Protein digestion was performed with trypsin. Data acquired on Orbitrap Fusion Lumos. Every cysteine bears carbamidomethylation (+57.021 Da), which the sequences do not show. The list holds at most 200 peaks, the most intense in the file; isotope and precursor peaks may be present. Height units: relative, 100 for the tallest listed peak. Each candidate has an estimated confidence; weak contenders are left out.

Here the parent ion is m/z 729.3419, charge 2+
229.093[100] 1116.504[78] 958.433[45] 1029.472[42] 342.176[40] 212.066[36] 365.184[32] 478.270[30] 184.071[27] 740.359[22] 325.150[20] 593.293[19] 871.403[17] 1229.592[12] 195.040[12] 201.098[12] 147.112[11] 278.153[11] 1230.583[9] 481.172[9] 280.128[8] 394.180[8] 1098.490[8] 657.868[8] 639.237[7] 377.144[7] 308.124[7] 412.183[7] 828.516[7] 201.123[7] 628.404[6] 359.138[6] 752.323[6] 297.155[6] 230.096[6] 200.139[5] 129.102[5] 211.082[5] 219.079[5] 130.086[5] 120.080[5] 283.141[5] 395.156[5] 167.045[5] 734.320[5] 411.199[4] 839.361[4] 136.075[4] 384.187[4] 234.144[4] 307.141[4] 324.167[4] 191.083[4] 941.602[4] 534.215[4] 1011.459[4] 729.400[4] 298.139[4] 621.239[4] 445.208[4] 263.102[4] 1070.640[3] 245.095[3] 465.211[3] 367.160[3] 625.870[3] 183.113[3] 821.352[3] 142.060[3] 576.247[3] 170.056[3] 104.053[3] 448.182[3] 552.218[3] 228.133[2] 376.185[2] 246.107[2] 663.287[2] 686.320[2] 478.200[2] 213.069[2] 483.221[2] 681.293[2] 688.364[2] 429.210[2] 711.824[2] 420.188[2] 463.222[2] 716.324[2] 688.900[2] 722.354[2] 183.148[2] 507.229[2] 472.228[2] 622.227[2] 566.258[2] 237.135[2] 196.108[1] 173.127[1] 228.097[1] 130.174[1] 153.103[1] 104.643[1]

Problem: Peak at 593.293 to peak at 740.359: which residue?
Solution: Spacing 147.066 -> phenylalanine (F), residue mass 147.068.

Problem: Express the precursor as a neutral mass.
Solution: It comes to 1456.669 Da, via (m/z − 1.00728) × 2.

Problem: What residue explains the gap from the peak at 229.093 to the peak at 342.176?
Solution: Gap 113.083: leucine or isoleucine (L/I), residue mass 113.084.

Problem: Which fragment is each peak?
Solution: 147.11 (y1), 278.15 (y2), 365.18 (y3), 478.27 (y4), 593.29 (y5), 740.36 (y6), 871.40 (y7), 958.43 (y8), 1029.47 (y9), 1116.50 (y10), 1229.59 (y11), 229.09 (b2), 342.18 (b3), 429.21 (b4), 129.10 (y1-H2O), 130.09 (y1-NH3), 722.35 (y6-H2O), 1011.46 (y9-H2O), 1098.49 (y10-H2O), 211.08 (b2-H2O), 212.07 (b2-NH3), 324.17 (b3-H2O), 325.15 (b3-NH3), 411.20 (b4-H2O), 412.18 (b4-NH3), 483.22 (b5-NH3), 201.10 (a2), 173.13 (int LS-CO), 183.11 (int LS-H2O), 191.08 (int SM-CO), 200.14 (int NL-CO), 201.12 (int LS), 219.08 (int SM), 228.10 (int SAS-H2O), 228.13 (int NL), 246.11 (int SAS), 263.10 (int FD), 376.19 (int FDL), 481.17 (int SMFD), 507.23 (int MFDL), 104.05 (imm. M), 120.08 (imm. F), 213.07 (b2-NH3 isotope), 230.10 (b2 isotope)

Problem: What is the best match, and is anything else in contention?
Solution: NNLSASMFDLSMK
Confidence in the match: confident
Runners-up: none found

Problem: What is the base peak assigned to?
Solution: Peak m/z 229.093 -> b2: the first 2 residues (NN), charge 1+.

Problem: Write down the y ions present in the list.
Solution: y1, y2, y3, y4, y5, y6, y7, y8, y9, y10 and y11.